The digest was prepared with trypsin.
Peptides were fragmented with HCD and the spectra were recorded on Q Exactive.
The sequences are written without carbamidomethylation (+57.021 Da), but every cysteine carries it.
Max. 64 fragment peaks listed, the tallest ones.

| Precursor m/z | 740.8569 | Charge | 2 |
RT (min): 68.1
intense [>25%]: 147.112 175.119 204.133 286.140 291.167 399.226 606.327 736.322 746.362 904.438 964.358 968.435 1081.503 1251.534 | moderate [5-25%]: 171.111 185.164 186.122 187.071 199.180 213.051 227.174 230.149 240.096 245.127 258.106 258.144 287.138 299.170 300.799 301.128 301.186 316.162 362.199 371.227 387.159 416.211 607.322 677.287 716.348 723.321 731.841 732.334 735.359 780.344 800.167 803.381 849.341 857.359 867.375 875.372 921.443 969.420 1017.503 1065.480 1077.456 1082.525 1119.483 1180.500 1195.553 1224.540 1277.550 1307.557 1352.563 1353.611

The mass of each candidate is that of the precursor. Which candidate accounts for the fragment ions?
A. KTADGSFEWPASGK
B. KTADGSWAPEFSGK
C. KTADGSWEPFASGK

C, peptide KTADGSWEPFASGK.

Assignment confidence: very strong, 99%
Identified fragments: 147.112 = y_1, 186.122 = y_2-H2O, 204.133 = y_2, 230.149 = b_2, 291.167 = y_3, 301.186 = b_3, 316.162 = internal-PFA, 362.199 = y_4, 416.211 = b_4, 606.327 = y_6, 731.841 = precursor-H2O++, 732.334 = precursor-NH3++, 735.359 = y_7, 746.362 = b_7, 921.443 = y_8, 1065.480 = y_10